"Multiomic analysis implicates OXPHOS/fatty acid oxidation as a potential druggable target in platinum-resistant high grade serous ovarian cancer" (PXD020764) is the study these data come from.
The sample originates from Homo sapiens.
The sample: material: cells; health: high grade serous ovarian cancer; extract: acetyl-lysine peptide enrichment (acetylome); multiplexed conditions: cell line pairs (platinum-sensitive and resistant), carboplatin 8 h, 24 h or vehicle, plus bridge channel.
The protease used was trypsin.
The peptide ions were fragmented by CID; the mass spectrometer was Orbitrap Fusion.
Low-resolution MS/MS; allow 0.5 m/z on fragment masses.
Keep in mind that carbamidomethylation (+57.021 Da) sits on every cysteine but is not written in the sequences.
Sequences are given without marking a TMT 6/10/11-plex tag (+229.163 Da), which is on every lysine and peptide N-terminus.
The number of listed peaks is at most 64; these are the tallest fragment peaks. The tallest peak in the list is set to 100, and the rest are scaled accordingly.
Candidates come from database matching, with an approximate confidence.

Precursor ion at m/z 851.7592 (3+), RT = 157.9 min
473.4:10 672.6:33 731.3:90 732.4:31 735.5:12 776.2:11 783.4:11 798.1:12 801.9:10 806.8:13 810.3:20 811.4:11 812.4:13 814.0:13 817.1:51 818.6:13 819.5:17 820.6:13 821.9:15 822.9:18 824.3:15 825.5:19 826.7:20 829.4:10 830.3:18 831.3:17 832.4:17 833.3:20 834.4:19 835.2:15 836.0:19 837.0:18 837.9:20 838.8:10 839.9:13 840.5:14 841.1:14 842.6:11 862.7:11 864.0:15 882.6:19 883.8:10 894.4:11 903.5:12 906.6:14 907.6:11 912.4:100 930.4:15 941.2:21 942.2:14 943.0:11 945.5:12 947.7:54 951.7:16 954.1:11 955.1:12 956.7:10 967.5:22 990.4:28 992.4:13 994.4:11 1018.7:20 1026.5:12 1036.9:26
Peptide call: QAGLLAVMAQMGCYVPAEVCR (confidence 0.90)
Elemental formula: C106[13C]4H182N29[15N]O31S4
Theoretical neutral mass: 2552.2575 Da
Precursor error: -0.7 ppm
Explained intensity: 28%
Bonds covered: 6 of 20
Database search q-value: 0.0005
Protein's organism: Homo sapiens
Neutral mass: 2552.256 Da
Identified fragments:
473.4 10 unassigned
672.6 33 b11^2
731.3 90 y6
732.4 31 y6 M+1
735.5 12 y12^2
776.2 11 unassigned
783.4 11 b6
798.1 12 unassigned
801.9 10 unassigned
806.8 13 unassigned
810.3 20 unassigned
811.4 11 unassigned
812.4 13 unassigned
814.0 13 unassigned
817.1 51 unassigned
818.6 13 unassigned
819.5 17 unassigned
820.6 13 unassigned
821.9 15 unassigned
822.9 18 unassigned
824.3 15 unassigned
825.5 19 unassigned
826.7 20 unassigned
829.4 10 unassigned
830.3 18 y7
831.3 17 unassigned
832.4 17 unassigned
833.3 20 unassigned
834.4 19 unassigned
835.2 15 unassigned
836.0 19 unassigned
837.0 18 unassigned
837.9 20 unassigned
838.8 10 unassigned
839.9 13 unassigned
840.5 14 unassigned
841.1 14 unassigned
842.6 11 unassigned
862.7 11 b14^2
864.0 15 unassigned
882.6 19 b7
883.8 10 b7 M+1
894.4 11 unassigned
903.5 12 unassigned
906.6 14 unassigned
907.6 11 unassigned
912.4 100 b15^2
930.4 15 unassigned
941.2 21 unassigned
942.2 14 unassigned
943.0 11 unassigned
945.5 12 unassigned
947.7 54 unassigned
951.7 16 unassigned
954.1 11 unassigned
955.1 12 unassigned
956.7 10 unassigned
967.5 22 unassigned
990.4 28 unassigned
992.4 13 unassigned
994.4 11 unassigned
1018.7 20 unassigned
1026.5 12 unassigned
1036.9 26 unassigned